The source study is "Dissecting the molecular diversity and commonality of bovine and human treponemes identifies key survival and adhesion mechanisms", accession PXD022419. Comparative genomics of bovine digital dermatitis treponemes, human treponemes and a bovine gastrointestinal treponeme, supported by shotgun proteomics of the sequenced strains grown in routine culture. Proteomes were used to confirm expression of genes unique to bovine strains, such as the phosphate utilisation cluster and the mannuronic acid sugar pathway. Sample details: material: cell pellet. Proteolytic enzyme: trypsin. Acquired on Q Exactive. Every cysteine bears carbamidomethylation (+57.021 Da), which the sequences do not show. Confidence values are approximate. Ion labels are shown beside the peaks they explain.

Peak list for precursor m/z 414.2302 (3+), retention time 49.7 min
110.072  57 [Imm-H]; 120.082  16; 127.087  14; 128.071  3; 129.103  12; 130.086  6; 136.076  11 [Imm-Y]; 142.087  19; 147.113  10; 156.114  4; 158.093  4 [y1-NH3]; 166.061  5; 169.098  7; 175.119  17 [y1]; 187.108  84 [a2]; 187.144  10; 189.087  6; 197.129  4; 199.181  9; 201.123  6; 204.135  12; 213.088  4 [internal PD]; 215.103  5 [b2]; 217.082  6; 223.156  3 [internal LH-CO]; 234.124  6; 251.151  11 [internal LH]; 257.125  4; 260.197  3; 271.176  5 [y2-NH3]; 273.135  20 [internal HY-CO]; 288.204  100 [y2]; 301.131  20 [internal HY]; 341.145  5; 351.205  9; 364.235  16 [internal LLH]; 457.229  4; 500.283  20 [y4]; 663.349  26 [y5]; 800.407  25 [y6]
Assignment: DVLLHYPDIR
How sure: 99%
Modifications: none
Elemental formula: C57H89N15O16
Theoretical neutral mass: 1239.6612 Da
Precursor error: +6.1 ppm
Matched intensity: 71%
Cleavages seen: 6 of 9